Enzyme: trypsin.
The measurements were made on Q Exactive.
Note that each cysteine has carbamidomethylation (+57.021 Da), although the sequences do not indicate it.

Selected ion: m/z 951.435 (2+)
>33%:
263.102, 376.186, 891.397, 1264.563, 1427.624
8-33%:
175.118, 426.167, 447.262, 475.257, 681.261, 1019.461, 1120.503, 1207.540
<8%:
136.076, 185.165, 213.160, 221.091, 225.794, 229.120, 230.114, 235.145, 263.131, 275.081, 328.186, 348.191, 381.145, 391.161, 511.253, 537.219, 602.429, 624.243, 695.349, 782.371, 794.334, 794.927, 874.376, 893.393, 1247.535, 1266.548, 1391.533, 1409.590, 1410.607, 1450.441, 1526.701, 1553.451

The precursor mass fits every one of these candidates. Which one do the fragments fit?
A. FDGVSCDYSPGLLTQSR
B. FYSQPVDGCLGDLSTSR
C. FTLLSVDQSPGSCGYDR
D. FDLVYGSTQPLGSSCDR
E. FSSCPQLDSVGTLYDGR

D fits best.

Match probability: 99%
Interpreted peaks: 175.118 [y1+], 537.219 [y4+], 624.243 [y5+], 681.261 [y6+], 794.334 [y7+], 891.397 [y8+], 1019.461 [y9+], 1120.503 [y10+], 1207.540 [y11+], 1264.563 [y12+], 1427.624 [y13+], 1526.701 [y14+], 263.102 [b2+], 376.186 [b3+], 475.257 [b4+], 695.349 [b6+], 782.371 [b7+], 874.376 [y8-NH3+], 1247.535 [y12-NH3+], 1409.590 [y13-H2O+], 1410.607 [y13-NH3+], 348.191 [a3+], 447.262 [a4+], 185.165 [int(LV-CO)], 213.160 [int(LV)], 221.091 [int(YG)], 229.120 [int(DL)], 230.114 [int(TQ)], 328.186 [int(DLV)], 136.076 [immonium Y]